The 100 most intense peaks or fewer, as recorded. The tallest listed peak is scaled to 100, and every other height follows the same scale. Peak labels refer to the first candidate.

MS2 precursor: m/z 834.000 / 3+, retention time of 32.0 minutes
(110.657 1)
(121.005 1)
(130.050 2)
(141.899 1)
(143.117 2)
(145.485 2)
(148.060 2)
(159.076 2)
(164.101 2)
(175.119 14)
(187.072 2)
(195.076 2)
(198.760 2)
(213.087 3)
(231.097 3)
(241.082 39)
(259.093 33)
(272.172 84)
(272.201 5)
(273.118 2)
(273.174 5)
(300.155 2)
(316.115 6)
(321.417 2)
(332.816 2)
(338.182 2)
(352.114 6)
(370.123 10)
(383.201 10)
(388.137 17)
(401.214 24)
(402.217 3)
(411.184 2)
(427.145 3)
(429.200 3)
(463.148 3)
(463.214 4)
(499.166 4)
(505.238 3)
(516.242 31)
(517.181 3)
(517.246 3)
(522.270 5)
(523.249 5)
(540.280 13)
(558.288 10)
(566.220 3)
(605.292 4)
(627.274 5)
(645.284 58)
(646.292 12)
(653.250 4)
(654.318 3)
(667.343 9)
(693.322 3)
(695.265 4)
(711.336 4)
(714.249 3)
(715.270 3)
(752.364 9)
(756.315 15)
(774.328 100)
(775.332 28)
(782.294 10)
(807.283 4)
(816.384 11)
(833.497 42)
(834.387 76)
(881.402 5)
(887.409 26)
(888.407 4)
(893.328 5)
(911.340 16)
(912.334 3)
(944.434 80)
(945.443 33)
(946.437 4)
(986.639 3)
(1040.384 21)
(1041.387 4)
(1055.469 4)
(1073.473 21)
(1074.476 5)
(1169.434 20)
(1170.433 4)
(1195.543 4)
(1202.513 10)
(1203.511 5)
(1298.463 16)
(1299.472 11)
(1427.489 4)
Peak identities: 159.076 is int. EG-CO | 175.119 is y1 | 187.072 is int. EG | 213.087 is int. PD | 231.097 is int. EE-CO | 241.082 is int. EE-H2O | 259.093 is int. EE | 272.172 is y2 | 273.174 is y2 isotope | 300.155 is int. EGL | 316.115 is int. EEG | 370.123 is int. EEE-H2O | 383.201 is y3-H2O | 388.137 is int. EEE | 401.214 is y3 | 402.217 is y3 isotope | 429.200 is int. EEGL | 516.242 is y4 | 517.181 is int. EEEE | 517.246 is y4 isotope | 566.220 is int. PDHSE | 627.274 is y5-H2O | 645.284 is y5 | 646.292 is y5 isotope | 653.250 is b6 | 695.265 is int. PDHSEE | 714.249 is b12^2+ | 756.315 is y6-H2O | 774.328 is y6 | 775.332 is y6 isotope | 782.294 is b7 | 807.283 is b14^2+ | 887.409 is y7 | 888.407 is y7 isotope | 893.328 is b8-H2O | 911.340 is b8 | 944.434 is y8 | 945.443 is y8 isotope | 1040.384 is b9 | 1041.387 is b9 isotope | 1055.469 is y9-H2O | 1073.473 is y9 | 1074.476 is y9 isotope | 1169.434 is b10 | 1170.433 is b10 isotope | 1202.513 is y10 | 1203.511 is y10 isotope | 1298.463 is b11 | 1299.472 is b11 isotope | 1427.489 is b12
Best hit: SPDHSEEEEEEEEGLEEDEPR (0.99)
Calculated monoisotopic mass: 2498.9681 Da; Share of listed intensity explained: 75%; Bonds covered: 15 of 20; From protein: Sarcoplasmic reticulum histidine-rich calcium-binding protein (HRC, P23327); Position in protein: 563-583; Species: Homo sapiens; Observed mass: 2498.978 Da

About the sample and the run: The origin of the sample is Homo sapiens. Note that fragmentation was by HCD.